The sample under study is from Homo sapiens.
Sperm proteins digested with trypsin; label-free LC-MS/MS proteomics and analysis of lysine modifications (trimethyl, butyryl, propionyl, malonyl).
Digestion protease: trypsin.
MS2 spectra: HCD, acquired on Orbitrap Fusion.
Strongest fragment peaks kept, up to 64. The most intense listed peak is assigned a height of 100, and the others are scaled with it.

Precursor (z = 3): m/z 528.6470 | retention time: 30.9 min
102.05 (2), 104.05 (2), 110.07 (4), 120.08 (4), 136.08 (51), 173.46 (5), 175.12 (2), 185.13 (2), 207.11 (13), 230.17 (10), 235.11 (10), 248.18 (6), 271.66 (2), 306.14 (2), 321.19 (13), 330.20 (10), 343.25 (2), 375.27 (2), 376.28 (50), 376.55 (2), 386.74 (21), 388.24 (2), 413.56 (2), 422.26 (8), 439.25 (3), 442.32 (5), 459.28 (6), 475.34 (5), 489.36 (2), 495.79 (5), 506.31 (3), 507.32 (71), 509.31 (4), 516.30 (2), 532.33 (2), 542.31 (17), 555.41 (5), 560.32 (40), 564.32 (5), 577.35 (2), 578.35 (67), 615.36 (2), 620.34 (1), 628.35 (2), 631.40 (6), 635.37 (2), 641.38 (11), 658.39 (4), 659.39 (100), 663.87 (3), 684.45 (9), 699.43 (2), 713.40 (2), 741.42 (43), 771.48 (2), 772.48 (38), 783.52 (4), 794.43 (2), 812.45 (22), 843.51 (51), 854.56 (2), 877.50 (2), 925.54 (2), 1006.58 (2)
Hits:
* [TMT6plex]-SAATVLAYAMK[TMT6plex] (prob. 0.99)
Chemical formula: C66[13C]8H124N14[15N]2O19S | Monoisotopic mass: 1582.9158 Da | Backbone bonds with an ion: 9 of 10 | From protein: Protein phosphatase Slingshot homolog 3 (SSH3, Q8TE77) | Protein positions: 420-430 | Taxon: Homo sapiens | Observed mass: 1582.919 Da | Residues the ladder does not order: S1-A2
Fragment ions:
102.05 (2) "none", 104.05 (2) "Imm-M", 110.07 (4) "none", 120.08 (4) "none", 136.08 (51) "Imm-Y", 173.46 (5) "none", 175.12 (2) "none", 185.13 (2) "internal LA", 207.11 (13) "internal AY-28", 230.17 (10) "tag ion", 235.11 (10) "internal AY", 248.18 (6) "none", 271.66 (2) "none", 306.14 (2) "internal AYA", 321.19 (13) "none", 330.20 (10) "none", 343.25 (2) "none", 375.27 (2) "none", 376.28 (50) "y1", 376.55 (2) "none", 386.74 (21) "none", 388.24 (2) "b2", 413.56 (2) "none", 422.26 (8) "none", 439.25 (3) "none", 442.32 (5) "none", 459.28 (6) "b3", 475.34 (5) "none", 489.36 (2) "none", 495.79 (5) "none", 506.31 (3) "none", 507.32 (71) "y2", 509.31 (4) "none", 516.30 (2) "none", 532.33 (2) "a4", 542.31 (17) "b4-18", 555.41 (5) "none", 560.32 (40) "b4", 564.32 (5) "none", 577.35 (2) "none", 578.35 (67) "y3", 615.36 (2) "none", 620.34 (1) "none", 628.35 (2) "none", 631.40 (6) "a5", 635.37 (2) "none", 641.38 (11) "b5-18", 658.39 (4) "none", 659.39 (100) "b5", 663.87 (3) "none", 684.45 (9) "none", 699.43 (2) "none", 713.40 (2) "none", 741.42 (43) "y4", 771.48 (2) "none", 772.48 (38) "b6", 783.52 (4) "none", 794.43 (2) "none", 812.45 (22) "y5", 843.51 (51) "b7", 854.56 (2) "none", 877.50 (2) "none", 925.54 (2) "y6", 1006.58 (2) "b8"